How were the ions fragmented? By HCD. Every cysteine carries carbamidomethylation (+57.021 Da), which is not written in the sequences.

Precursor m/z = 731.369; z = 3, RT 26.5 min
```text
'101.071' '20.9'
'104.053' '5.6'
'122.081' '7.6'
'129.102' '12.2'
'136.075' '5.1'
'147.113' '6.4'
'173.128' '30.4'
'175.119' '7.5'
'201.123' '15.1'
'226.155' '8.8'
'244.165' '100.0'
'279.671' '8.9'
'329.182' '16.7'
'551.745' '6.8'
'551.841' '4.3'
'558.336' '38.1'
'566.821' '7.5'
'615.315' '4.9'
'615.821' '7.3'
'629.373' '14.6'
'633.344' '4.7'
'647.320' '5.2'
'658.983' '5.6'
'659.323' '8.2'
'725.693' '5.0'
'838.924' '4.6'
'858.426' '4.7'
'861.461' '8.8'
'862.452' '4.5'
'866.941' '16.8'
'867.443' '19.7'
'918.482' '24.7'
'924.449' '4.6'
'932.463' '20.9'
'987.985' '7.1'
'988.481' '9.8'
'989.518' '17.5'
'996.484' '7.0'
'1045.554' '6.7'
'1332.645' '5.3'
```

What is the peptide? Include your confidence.
SLQMGTNKGASQAGMTAPGTKR
Match probability: 99%

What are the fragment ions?
- imm(Q), 101.071
- imm(M), 104.053
- a2, 173.128
- y1, 175.119
- b2, 201.123
- y5^2, 279.671
- b3, 329.182
- y5, 558.336
- y6, 629.373
- p-NH3^3, 725.693
- y18-NH3^2, 858.426
- y8, 861.461
- y18^2, 866.941
- y18^2 M+1, 867.443
- y9, 918.482
- y19^2, 932.463
- y20-NH3^2, 987.985
- b10, 988.481
- y10, 989.518
- y20^2, 996.484